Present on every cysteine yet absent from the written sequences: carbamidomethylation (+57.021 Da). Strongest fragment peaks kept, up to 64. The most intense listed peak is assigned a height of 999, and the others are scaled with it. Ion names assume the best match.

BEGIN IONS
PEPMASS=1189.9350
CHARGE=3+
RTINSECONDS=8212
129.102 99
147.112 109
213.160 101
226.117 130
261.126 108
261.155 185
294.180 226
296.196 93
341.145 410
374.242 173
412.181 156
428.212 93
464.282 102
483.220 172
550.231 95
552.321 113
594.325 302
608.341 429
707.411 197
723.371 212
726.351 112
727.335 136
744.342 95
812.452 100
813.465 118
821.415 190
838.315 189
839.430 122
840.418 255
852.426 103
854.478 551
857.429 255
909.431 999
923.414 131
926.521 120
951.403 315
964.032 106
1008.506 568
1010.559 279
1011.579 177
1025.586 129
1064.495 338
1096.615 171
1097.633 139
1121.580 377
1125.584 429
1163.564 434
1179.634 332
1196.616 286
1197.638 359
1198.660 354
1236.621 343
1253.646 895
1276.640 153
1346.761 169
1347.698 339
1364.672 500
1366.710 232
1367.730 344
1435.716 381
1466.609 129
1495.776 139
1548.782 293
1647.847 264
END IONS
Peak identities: y1 at 147.11 | y2 at 261.16 | y3 at 374.24 | y5 at 594.33 | y6 at 723.37 | y7 at 852.43 | y8 at 909.43 | y9 at 1008.51 | y10 at 1121.58 | y11 at 1236.62 | y12 at 1364.67 | y13 at 1435.72 | y14 at 1548.78 | y15 at 1647.85 | b7 at 744.34 | b8 at 857.43 | y1-H2O at 129.10 | b7-H2O at 726.35 | b7-NH3 at 727.34 | b8-H2O at 839.43 | b8-NH3 at 840.42 | int(LAQD) at 428.21 | int(PM(ox)FGT) at 550.23
Top hit: EALQNSTLPM(ox)FGTCAGLIVLAQDIVGEEGYLNK - 0.99
Mods: oxidation on M10; Molecular formula: C156H251N39O52S2; Protein: Pyridoxal 5'-phosphate synthase subunit PdxT (pdxT, Q99W83); Position in protein: 62-94; Order not fixed by the main ion series: E1-T7, P9-I18, G29-Y30

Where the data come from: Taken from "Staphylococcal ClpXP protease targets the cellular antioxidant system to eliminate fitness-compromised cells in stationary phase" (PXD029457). Biological source: Staphylococcus aureus. The digesting enzyme was trypsin. Run on Orbitrap Fusion Lumos.